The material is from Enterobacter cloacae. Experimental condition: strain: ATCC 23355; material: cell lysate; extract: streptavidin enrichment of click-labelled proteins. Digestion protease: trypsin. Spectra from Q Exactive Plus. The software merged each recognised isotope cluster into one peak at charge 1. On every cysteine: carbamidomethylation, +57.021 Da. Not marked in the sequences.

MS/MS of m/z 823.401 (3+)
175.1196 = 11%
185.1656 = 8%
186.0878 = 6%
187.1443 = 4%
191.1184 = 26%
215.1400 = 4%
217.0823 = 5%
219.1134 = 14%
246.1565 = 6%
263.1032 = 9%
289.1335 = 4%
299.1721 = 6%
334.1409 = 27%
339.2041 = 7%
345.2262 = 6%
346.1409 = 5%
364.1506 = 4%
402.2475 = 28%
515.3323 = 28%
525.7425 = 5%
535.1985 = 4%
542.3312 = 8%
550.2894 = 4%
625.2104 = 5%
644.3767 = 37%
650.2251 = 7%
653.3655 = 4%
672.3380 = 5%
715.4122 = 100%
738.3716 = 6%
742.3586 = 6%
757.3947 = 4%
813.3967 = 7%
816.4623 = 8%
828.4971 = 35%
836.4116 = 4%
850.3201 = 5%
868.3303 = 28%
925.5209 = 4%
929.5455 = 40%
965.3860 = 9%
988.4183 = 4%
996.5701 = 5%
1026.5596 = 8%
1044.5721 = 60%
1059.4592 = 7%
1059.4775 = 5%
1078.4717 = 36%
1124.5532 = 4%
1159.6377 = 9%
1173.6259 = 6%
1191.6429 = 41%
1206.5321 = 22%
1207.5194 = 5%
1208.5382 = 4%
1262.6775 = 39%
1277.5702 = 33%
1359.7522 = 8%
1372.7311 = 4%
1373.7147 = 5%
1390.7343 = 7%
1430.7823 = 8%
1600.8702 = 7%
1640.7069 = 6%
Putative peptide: AFDMCKDPLQAFDTLAELGVAR
Probability correct: 0.50
Alternatives: AFDMCKDPIQAFDTLAELGVAR (prob. 0.50)
Explained peaks, taking the likeliest candidate: 175.12 -> y1+ | 246.16 -> y2+ | 345.23 -> y3+ | 402.25 -> y4+ | 515.33 -> y5+ | 644.38 -> y6+ | 715.41 -> y7+ | 828.50 -> y8+ | 929.55 -> y9+ | 1044.57 -> y10+ | 1191.64 -> y11+ | 1262.68 -> y12+ | 1390.73 -> y13+ | 1600.87 -> y15+ | 219.11 -> b2+ | 334.14 -> b3+ | 625.21 -> b5+ | 868.33 -> b7+ | 965.39 -> b8+ | 1078.47 -> b9+ | 1206.53 -> b10+ | 1277.57 -> b11+ | 1640.71 -> b14+ | 1026.56 -> y10-H2O+ | 1173.63 -> y11-H2O+ | 1372.73 -> y13-H2O+ | 1373.71 -> y13-NH3+ | 850.32 -> b7-H2O+ | 191.12 -> a2+ | 187.14 -> int(TL-CO) | 215.14 -> int(TL) | 217.08 -> int(DT) | 263.10 -> int(FD) | 289.13 -> int(CK) | 339.20 -> int(PLQ) | 346.14 -> int(FDT-H2O) | 364.15 -> int(FDT) | 535.20 -> int(DMCK) | 672.34 -> int(PLQAFD)